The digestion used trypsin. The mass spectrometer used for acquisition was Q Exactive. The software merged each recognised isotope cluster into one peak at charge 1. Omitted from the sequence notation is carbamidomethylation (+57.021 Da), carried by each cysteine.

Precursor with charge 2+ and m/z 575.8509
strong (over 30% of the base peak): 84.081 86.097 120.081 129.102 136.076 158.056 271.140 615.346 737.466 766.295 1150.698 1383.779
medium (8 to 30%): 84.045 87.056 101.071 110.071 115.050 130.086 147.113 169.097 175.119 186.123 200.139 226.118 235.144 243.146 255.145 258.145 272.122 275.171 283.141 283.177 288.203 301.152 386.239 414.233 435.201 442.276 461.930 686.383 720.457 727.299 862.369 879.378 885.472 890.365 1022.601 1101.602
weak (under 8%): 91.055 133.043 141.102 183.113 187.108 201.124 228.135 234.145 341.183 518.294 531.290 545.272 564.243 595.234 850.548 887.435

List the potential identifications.
1. KGDIPVVPGLR (0.99)

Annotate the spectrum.
175.119 → y1
288.203 → y2
442.276 → y4
737.466 → y7
850.548 → y8
1022.601 → y10
186.123 → b2
301.152 → b3
414.233 → b4
169.097 → b2-NH3
283.141 → b3-H2O
386.239 → a4
1150.698 → precursor
84.081 → K-NH3 immonium
86.097 → L/I immonium

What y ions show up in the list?
y1, y2, y4, y7, y8 and y10.

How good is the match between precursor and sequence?
theoretical_mz=575.8508; error=+0.2 ppm.

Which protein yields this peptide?
DOMON domain-containing protein (NEMVEDRAFT_v1g208842, A7S9I0), residues 153 to 163 (shared; other genes: 1).

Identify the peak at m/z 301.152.
Peak m/z 301.152 -> b3: the first 3 residues (KGD), charge 1+.